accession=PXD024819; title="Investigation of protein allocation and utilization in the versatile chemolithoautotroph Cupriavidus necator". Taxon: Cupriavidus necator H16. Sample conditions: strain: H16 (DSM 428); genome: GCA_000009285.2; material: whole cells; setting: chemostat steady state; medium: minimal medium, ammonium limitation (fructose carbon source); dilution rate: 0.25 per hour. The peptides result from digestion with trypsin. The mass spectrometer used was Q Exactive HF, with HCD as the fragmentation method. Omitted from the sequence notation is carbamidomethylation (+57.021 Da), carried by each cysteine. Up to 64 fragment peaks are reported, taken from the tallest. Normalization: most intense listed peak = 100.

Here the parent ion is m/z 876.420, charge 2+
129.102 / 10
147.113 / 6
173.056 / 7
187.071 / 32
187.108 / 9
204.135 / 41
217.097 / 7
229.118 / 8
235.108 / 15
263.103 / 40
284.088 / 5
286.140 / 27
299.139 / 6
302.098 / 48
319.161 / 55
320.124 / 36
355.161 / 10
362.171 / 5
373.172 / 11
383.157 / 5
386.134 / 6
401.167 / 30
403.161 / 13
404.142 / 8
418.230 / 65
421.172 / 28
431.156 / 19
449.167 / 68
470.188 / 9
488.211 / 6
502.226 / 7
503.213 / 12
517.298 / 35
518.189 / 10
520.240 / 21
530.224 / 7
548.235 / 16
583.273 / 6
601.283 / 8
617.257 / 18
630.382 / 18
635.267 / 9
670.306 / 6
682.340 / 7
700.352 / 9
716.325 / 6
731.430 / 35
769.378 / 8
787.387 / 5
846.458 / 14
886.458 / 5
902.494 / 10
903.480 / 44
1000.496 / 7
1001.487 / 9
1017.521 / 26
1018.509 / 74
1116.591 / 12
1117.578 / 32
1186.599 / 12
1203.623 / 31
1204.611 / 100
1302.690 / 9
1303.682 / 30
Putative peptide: FDGEVSVDGN[+0.9840]TLVVN[+0.9840]GK
Probability: 98%
Elemental formula: C75H118N18O30 | Intensity explained: 81% | Bonds covered: 15 of 16 | Source protein: Glyceraldehyde-3-phosphate dehydrogenase (gapA, Q0K700) | Taxon: Cupriavidus necator | Observed mass: 1750.825 Da | Order taken from the database: F1-D2
Assignments: 129.10 (y1-H2O), 147.11 (y1), 173.06 (int. DG), 187.07 (int. GE), 187.11 (y2-NH3), 204.14 (y2), 229.12 (int. EV), 235.11 (a2), 263.10 (b2), 284.09 (int. DGE-H2O), 286.14 (int. GEV), 302.10 (int. DGE), 319.16 (y3), 320.12 (b3), 373.17 (int. GEVS), 401.17 (int. DGEV), 418.23 (y4), 421.17 (a4), 431.16 (b4-H2O), 449.17 (b4), 517.30 (y5), 520.24 (a5), 530.22 (b5-H2O), 548.24 (b5), 617.26 (b6-H2O), 630.38 (y6), 635.27 (b6), 716.33 (b7-H2O), 731.43 (y7), 846.46 (y8), 886.46 (y9-NH3), 903.48 (y9), 1000.50 (y10-H2O), 1001.49 (y10-NH3), 1018.51 (y10), 1117.58 (y11), 1186.60 (y12-H2O), 1204.61 (y12), 1303.68 (y13)